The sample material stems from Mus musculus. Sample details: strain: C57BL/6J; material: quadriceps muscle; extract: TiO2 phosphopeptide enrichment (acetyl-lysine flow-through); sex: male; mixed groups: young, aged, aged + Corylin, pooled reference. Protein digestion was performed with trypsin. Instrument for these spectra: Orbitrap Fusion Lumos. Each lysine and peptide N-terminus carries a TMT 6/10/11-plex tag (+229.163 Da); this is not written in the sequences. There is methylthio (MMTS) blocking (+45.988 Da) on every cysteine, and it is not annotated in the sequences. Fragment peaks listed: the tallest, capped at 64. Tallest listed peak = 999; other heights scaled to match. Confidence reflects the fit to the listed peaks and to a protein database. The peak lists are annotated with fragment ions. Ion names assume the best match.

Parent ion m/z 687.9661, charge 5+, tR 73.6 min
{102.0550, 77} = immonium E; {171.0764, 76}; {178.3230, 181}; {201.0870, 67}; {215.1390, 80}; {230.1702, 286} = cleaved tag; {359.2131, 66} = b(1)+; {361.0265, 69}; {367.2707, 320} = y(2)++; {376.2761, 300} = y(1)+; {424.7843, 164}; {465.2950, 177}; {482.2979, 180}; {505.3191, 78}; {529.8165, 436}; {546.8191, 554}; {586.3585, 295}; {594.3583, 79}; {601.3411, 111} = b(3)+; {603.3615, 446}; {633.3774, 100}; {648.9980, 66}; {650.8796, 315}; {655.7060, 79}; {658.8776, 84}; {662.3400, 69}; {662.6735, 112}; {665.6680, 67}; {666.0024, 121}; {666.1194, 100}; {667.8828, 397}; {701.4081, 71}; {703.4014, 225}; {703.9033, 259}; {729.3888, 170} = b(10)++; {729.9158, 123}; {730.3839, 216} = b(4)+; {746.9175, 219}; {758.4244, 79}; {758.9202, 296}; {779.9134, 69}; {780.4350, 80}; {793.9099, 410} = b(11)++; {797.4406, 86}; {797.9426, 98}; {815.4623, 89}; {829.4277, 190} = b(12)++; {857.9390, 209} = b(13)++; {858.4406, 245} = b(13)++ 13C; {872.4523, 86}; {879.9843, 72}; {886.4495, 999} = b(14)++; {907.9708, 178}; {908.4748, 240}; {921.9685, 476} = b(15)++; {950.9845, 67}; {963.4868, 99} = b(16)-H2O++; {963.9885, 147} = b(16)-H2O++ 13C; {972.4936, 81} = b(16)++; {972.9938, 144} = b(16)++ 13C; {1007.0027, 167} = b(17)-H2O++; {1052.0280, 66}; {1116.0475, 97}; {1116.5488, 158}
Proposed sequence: ELEEISERLEEAGGATSAQVEMNKK
Reliability: 90%
Chemical formula: C137[13C]12H250N35[15N]3O51S | Mass error: -6.7 ppm | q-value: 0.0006 | Protein: Myosin-8 (Myh8, P13542) | Protein's organism: Mus musculus | Measured neutral mass: 3434.794 Da